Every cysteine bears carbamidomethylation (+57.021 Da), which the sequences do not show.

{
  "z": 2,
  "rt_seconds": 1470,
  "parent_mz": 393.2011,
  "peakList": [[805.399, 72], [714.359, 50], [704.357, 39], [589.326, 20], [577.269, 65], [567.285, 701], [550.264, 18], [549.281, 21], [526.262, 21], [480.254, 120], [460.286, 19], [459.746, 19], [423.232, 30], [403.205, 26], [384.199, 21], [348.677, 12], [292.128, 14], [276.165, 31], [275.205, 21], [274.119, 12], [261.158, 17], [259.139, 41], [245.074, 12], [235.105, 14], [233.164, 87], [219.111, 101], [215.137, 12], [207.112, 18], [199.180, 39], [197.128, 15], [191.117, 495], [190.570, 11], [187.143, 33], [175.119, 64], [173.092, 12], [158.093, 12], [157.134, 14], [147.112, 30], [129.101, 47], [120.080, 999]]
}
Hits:
  AFSGFTR, 99%
PTMs: none | Elemental formula: C36H52N10O10 | Calculated monoisotopic mass: 784.3868 Da | Precursor mass error: +1.1 ppm | Explained intensity: 80% | From protein: Mec-8 protein (mec-8, G5ECJ4) | Precursor neutral mass: 784.388 Da
Labelled peaks:
120.08	imm F
158.09	y1-NH3
175.12	y1
191.12	a2
207.11	internal FS-CO
219.11	b2
235.11	internal FS
259.14	y2-NH3
274.12	internal FSG-H2O
276.17	y2
292.13	internal FSG
348.68	y6-H2O++
423.23	y3
480.25	y4
550.26	y5-NH3
567.29	y5
714.36	y6

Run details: Biological source: Caenorhabditis elegans. The sample: material: embryos; treatment: heat stress (26 °C); extract: GFP-Trap immunoprecipitation. Protease: trypsin. Spectra were recorded on Orbitrap Exploris 480 using HCD fragmentation.